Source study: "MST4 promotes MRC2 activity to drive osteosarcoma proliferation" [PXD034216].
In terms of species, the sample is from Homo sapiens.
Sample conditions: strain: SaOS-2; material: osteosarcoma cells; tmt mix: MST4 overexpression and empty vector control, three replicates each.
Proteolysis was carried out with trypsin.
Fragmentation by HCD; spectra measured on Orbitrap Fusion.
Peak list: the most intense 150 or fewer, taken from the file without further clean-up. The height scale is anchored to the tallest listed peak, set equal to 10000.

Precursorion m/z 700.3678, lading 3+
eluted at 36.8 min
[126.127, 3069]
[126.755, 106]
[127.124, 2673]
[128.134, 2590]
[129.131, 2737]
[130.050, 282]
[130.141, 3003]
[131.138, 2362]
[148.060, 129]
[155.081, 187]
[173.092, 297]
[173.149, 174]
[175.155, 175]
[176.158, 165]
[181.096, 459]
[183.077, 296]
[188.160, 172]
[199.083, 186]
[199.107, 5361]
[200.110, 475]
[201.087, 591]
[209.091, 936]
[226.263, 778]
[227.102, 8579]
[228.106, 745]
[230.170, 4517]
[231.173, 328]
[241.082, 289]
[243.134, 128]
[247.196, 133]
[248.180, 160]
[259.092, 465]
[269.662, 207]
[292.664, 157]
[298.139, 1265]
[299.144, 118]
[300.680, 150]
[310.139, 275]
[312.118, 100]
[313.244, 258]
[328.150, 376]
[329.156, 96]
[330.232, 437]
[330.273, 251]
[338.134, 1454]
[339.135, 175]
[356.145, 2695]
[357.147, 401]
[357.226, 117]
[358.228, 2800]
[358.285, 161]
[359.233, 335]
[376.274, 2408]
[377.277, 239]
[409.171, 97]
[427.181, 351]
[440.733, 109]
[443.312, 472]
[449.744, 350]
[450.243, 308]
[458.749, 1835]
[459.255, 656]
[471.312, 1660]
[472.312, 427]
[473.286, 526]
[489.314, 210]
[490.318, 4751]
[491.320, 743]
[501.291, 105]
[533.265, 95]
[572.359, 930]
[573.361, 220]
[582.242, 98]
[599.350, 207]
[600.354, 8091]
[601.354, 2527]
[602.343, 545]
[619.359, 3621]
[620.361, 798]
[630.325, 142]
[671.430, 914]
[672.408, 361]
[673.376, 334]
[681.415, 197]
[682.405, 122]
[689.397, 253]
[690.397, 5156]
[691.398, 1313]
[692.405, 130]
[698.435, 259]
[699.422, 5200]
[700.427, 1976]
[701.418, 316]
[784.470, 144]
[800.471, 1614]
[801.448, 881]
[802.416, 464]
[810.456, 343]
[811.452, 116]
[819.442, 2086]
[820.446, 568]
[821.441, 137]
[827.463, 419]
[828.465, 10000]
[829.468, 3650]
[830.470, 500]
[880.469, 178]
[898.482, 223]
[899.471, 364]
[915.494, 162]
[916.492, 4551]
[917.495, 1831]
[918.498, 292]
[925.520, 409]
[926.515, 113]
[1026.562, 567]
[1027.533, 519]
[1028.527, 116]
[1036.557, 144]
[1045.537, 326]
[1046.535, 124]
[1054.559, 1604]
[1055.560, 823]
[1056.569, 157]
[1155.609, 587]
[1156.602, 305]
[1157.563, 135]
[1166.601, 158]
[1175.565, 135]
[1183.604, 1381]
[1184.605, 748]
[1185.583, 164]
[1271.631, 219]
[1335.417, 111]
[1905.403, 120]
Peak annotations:
- 126.127: tag reporter
- 127.124: tag reporter
- 128.134: tag reporter
- 129.131: tag reporter
- 130.141: tag reporter
- 131.138: tag reporter
- 173.092: internal EA-28
- 183.077: internal EA-18
- 199.107: internal EP-28
- 200.110: internal EP-28 isotope
- 201.087: internal EA
- 209.091: internal EP-18
- 227.102: internal EP
- 228.106: internal EP isotope
- 230.170: cleaved tag
- 231.173: cleaved tag isotope
- 241.082: internal EE-18
- 243.134: internal LE
- 259.092: internal EE
- 298.139: internal PEA
- 299.144: internal PEA isotope
- 330.232: a(1)
- 338.134: internal EPE-18
- 339.135: internal EPE-18 isotope
- 356.145: internal EPE
- 357.147: internal EPE isotope
- 358.228: b(1)
- 359.233: b(1) isotope
- 376.274: y(1)
- 377.277: y(1) isotope
- 427.181: internal EPEA
- 449.744: y(6)-18^2+
- 450.243: y(6)-18^2+ isotope
- 458.749: y(6)^2+
- 459.255: y(6)^2+ isotope
- 471.312: b(2)
- 472.312: b(2) isotope
- 473.286: y(2)-17
- 490.318: y(2)
- 491.320: y(2) isotope
- 572.359: a(3)
- 573.361: a(3) isotope
- 582.242: internal PEEPE
- 600.354: b(3)
- 601.354: y(3)-18
- 619.359: y(3)
- 620.361: y(3) isotope
- 673.376: y(4)-17
- 681.415: b(4)-18
- 690.397: y(4)
- 691.398: y(4) isotope
- 692.405: y(4) 2nd isotope
- 800.471: a(5)
- 802.416: y(5)-17
- 810.456: b(5)-18
- 811.452: b(5)-18 isotope
- 819.442: y(5)
- 820.446: y(5) isotope
- 828.465: b(5)
- 829.468: b(5) isotope
- 830.470: b(5) 2nd isotope
- 898.482: y(6)-18
- 899.471: y(6)-17
- 916.492: y(6)
- 917.495: y(6) isotope
- 918.498: y(6) 2nd isotope
- 925.520: b(6)
- 1026.562: a(7)
- 1027.533: y(7)-18
- 1028.527: y(7)-18 isotope
- 1036.557: b(7)-18
- 1045.537: y(7)
- 1046.535: y(7) isotope
- 1054.559: b(7)
- 1055.560: b(7) isotope
- 1056.569: b(7) 2nd isotope
- 1155.609: a(8)
- 1183.604: b(8)
- 1184.605: b(8) isotope
- 1271.631: y(9)
Suggested sequence: [+229.1629]-QLEVEPEEPEAENK[+229.1629] (prob. 0.99)
Modifications: a TMT 6/10/11-plex tag on the N-terminus and a TMT 6/10/11-plex tag on K14
Elemental formula: C85[13C]8H149N19[15N]2O33
Observed mass: 2098.082 Da
Order not shown by the fragments: V4-E5